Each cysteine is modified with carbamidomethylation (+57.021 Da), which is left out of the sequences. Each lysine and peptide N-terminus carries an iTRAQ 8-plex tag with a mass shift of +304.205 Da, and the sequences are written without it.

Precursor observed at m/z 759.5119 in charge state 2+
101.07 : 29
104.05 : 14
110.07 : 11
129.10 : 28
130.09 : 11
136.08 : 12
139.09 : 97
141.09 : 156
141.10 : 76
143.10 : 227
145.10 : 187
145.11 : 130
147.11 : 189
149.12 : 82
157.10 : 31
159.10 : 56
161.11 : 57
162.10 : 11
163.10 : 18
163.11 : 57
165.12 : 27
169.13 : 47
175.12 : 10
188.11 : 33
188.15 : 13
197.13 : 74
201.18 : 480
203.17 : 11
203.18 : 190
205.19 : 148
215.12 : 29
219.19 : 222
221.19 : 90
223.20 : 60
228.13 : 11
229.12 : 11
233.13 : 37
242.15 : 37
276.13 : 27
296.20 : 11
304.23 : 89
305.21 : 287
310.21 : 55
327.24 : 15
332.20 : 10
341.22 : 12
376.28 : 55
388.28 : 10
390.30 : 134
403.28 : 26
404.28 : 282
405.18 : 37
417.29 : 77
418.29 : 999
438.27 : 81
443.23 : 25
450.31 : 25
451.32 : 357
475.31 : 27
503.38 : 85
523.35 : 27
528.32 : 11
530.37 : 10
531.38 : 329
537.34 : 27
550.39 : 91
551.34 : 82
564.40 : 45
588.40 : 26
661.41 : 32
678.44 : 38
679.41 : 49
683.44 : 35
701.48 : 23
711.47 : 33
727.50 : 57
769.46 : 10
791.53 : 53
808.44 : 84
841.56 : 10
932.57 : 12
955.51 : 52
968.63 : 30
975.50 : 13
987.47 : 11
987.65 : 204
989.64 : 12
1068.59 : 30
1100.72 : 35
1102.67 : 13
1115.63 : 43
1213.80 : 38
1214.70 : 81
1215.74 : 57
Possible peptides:
- LIPVLQVK - 98%
Modified residues: only the fixed ones
Precursor mass error: -4.8 ppm
Intensity explained: 39%
Bond coverage: 6 of 7
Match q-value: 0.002
Protein match: KN motif and ankyrin repeat domain-containing protein 2 (KANK2, Q63ZY3)
Measured neutral mass: 1517.009 Da
Order taken from the database: P3-V4
Matched peaks: 451.32 y1, 550.39 y2, 678.44 y3, 791.53 y4, 987.65 y6, 1100.72 y7, 418.29 b1, 531.38 b2, 727.50 b4, 968.63 b6, 661.41 y3-NH3, 390.30 a1, 503.38 a2, 310.21 internal-IPV, 341.22 internal-VLQ, 438.27 internal-PVLQ, 537.34 internal-PVLQV, 101.07 imm Q, 305.21 whole tag
Likely also present: VFQEFIK, charge 2, m/z 759.96; its peaks: 551.34 b2, 564.40 y2, 679.41 b3, 711.47 y3, 808.44 b4, 955.51 b5, 1068.59 b6, 1115.63 y6

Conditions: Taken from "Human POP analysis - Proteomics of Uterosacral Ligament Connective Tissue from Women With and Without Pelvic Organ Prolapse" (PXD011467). The sample was taken from Homo sapiens. Experimental condition: material: uterosacral ligament connective tissue. The proteins underwent trypsin digestion. Spectra were acquired on Q Exactive.